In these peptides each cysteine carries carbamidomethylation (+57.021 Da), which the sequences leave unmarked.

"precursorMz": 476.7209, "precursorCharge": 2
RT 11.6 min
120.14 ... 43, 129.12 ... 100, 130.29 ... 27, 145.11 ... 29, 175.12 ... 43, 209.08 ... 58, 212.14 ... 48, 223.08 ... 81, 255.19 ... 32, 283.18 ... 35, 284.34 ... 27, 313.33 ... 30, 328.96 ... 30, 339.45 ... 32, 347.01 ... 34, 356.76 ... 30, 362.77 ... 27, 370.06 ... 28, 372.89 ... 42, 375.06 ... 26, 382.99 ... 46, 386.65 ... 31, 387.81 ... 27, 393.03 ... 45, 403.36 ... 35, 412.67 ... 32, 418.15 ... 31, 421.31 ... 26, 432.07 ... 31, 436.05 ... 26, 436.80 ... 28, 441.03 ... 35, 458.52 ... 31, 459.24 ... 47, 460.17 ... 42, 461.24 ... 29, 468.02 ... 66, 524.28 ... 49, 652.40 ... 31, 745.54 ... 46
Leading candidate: AGTAQMM(ox)AR - more likely than not; AGTAQM(ox)MAR - less likely
The doubt is over which residue is modified.
Neutral mass: 951.427 Da
Matched peaks, assuming the first: b2+ = 129.12, y1+ = 175.12, b3-H2O+ = 212.14, b4-H2O+ = 283.18, y7++ = 412.67, p-H2O++ = 468.02, y4+ = 524.28, y5+ = 652.40

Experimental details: Source species: Methylorubrum extorquens PA1. The sample: strain: PA1; material: bacterial cells. The protease used was trypsin. Setup: Orbitrap Fusion, HCD. MS2 resolution: low (0.5 m/z tolerance).